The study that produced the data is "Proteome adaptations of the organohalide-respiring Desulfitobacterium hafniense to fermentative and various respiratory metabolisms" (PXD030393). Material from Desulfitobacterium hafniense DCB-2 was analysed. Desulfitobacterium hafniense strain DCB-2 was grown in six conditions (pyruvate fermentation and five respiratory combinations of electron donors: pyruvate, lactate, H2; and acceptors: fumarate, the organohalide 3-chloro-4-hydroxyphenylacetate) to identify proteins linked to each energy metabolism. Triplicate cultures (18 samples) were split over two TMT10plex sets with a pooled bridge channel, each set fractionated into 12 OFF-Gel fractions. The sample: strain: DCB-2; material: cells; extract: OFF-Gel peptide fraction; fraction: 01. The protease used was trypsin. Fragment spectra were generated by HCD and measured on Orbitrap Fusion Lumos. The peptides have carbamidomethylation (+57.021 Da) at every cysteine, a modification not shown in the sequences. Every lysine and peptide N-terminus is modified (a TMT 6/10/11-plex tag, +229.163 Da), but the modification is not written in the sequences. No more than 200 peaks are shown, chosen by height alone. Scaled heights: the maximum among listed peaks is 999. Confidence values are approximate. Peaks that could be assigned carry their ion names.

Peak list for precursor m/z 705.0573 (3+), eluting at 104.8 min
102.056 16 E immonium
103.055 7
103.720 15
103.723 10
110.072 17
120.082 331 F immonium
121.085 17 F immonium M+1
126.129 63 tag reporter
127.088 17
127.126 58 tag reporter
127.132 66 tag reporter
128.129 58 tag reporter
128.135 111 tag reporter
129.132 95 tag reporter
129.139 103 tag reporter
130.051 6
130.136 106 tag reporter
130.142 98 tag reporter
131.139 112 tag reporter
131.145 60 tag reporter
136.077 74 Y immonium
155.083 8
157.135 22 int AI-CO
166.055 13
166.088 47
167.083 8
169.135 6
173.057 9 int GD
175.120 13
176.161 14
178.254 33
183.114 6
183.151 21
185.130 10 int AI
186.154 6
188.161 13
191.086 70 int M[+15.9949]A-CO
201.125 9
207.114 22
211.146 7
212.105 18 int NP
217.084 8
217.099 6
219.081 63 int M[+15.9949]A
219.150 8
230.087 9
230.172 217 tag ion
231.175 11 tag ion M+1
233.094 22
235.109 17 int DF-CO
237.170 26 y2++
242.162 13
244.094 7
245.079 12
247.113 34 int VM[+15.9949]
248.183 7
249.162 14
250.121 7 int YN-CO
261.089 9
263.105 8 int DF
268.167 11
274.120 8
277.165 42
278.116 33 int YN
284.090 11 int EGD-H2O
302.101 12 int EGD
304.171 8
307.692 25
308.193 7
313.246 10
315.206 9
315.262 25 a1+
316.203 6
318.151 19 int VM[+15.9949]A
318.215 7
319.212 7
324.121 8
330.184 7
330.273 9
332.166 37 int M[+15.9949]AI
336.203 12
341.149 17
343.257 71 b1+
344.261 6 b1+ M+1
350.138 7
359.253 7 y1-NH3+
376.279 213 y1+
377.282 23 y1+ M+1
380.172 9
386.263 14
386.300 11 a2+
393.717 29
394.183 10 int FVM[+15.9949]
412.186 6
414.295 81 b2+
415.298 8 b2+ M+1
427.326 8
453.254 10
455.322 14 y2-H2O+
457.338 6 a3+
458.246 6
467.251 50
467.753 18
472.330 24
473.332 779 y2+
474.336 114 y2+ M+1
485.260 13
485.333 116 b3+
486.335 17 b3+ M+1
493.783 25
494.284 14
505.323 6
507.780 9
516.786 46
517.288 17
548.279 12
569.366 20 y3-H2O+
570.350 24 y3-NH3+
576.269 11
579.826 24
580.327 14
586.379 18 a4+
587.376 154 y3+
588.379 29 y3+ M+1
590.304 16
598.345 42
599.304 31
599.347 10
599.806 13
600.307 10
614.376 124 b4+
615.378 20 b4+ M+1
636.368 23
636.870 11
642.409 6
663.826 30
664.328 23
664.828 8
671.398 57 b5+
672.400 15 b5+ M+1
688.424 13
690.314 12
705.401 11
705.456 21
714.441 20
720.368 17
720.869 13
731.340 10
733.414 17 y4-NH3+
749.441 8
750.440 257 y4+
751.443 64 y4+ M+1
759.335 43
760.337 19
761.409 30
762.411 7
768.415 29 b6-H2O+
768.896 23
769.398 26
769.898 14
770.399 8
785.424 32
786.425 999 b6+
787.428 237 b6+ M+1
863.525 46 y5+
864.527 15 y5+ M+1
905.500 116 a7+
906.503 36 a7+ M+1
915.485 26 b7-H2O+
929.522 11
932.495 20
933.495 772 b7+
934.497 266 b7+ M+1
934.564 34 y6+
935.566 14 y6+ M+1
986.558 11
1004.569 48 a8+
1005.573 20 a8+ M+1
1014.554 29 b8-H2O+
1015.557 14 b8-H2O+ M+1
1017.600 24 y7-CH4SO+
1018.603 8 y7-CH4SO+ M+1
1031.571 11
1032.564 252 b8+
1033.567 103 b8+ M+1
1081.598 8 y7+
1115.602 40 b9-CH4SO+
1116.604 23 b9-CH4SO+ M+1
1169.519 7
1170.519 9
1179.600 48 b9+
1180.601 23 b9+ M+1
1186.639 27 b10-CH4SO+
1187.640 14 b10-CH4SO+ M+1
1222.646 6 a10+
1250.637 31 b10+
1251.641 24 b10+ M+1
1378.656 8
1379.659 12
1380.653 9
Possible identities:
- LAAEGDFVM[+15.9949]AIYNPK (prob. 0.99)
Modified residues: oxidation on M9 | Theoretical neutral mass: 2112.1331 Da | Error: +8.0 ppm | Explained intensity: 82% | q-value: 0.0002 | Protein match: Precorrin-3B C17-methyltransferase (Dhaf_1300, B8G238) | Protein positions: 160-174 | Neutral mass: 2112.150 Da | Stretches of unproven order: none